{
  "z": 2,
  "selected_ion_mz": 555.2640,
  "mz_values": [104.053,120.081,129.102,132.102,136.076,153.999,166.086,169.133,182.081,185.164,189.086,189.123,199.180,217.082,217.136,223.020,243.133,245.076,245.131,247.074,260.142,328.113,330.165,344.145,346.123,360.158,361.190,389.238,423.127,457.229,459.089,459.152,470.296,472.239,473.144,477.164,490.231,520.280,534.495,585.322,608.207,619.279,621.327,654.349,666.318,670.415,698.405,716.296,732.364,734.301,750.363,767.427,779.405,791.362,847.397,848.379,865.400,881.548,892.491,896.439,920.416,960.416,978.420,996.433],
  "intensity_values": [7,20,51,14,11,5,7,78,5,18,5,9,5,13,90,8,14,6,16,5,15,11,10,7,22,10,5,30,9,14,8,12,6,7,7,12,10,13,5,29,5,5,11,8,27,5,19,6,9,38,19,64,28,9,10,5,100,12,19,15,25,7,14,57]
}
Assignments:
ion	m/z
imm M	104.053
y(1)+	132.102
a(2)+	217.136
y(2)-H2O+	243.133
b(2)+	245.131
int. DET-H2O	328.113
int. DET	346.123
b(3)+	360.158
int. TMK	361.190
y(3)+	389.238
int. MDET	477.164
int. ETMK	490.231
y(4)+	520.280
y(5)+	621.327
y(6)-H2O+	732.364
y(6)+	750.363
y(7)-H2O+	847.397
y(7)-NH3+	848.379
y(7)+	865.400
b(8)-H2O+	960.416
b(8)+	978.420
y(8)+	996.433
Proposed sequence: LMDETMKEL (confidence 99%)
Modifications: none
Theoretical neutral mass: 1108.5144 Da
Explained intensity: 42%
Cleavages seen: 7 of 8
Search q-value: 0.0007
Protein match: Apolipoprotein E (APOE, P02649)
Location: 81-89
Order not shown by the fragments: K7-E8

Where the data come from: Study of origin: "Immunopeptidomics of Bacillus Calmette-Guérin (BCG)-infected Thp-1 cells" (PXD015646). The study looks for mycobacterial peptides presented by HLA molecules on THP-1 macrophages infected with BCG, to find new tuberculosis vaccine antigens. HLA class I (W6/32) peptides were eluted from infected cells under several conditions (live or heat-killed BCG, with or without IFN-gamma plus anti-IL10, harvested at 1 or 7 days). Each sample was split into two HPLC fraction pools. Recorded for this sample: organism: Homo sapiens infected with Mycobacterium bovis BCG; strain: THP-1; material: macrophage-like cells (PMA-differentiated); treatment: infection with BCG-GFP; extract: HLA class I-bound peptides (W6/32 immunoprecipitation); fraction: pooled odd HPLC fractions. Keep in mind that nobody digested this sample with a protease before measuring it. The instrument was Orbitrap Fusion Lumos.